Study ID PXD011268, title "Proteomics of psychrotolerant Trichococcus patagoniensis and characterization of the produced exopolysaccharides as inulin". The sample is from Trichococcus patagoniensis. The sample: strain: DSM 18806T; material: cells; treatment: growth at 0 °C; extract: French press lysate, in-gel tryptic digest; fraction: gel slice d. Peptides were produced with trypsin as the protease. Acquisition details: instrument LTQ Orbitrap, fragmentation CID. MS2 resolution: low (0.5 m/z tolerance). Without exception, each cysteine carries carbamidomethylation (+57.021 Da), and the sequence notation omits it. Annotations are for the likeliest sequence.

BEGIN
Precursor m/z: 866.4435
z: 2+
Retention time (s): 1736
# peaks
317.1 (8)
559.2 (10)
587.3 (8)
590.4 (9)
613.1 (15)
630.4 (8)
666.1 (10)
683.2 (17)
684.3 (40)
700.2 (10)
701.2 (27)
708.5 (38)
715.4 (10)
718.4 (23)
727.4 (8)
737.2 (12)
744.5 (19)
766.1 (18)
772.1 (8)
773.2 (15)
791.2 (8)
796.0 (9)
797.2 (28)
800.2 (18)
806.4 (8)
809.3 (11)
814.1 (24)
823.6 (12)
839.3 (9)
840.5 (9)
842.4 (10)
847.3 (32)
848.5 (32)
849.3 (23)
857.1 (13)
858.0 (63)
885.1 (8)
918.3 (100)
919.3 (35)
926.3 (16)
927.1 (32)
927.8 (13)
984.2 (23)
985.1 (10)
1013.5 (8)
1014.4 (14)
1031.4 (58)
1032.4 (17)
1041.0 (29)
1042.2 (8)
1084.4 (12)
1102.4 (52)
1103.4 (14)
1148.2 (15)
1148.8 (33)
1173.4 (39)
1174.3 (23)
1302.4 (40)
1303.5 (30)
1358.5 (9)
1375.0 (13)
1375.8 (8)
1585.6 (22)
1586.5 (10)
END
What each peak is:
y5: 590.4
y6 +Q: 718.4
y7 +E: 847.3
y8 +A: 918.3
y9 +I: 1031.4
y10 +A: 1102.4
y11 +A: 1173.4
y11^2: 587.3
y12 +E: 1302.4
y13^2 +I: 708.5
y14^2 +D: 766.1
y15^2 +S: 809.3
b3 +NSD: 317.1
b5 +IE: 559.2
b7 +AA: 701.2
b8 +I: 814.1
b9 +A: 885.1
b10 +E: 1014.4
b13 +QSE: 1358.5
b15 +KV: 1585.6
y6-H2O: 700.2
y9-H2O: 1013.5
y10-H2O: 1084.4
b6-NH3: 613.1
b7-H2O: 683.2
b8-NH3: 797.2
y8+i: 919.3
y9+i: 1032.4
y10+i: 1103.4
y11+i: 1174.3
y12+i: 1303.5
b15+i: 1586.5
Match: NSDIEAAIAEQSEKVK (confident, 99%)
PTMs: none; Molecular formula: C72H122N20O29; Calculated monoisotopic mass: 1730.8687 Da; Backbone bonds with an ion: 13 of 15; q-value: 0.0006; Source protein: Phosphate-specific transport system accessory protein PhoU (C8U37_106149, A0A2T5IMH4); Species: Trichococcus patagoniensis; Residues whose order the peaks leave open: S12-E13, K14-V15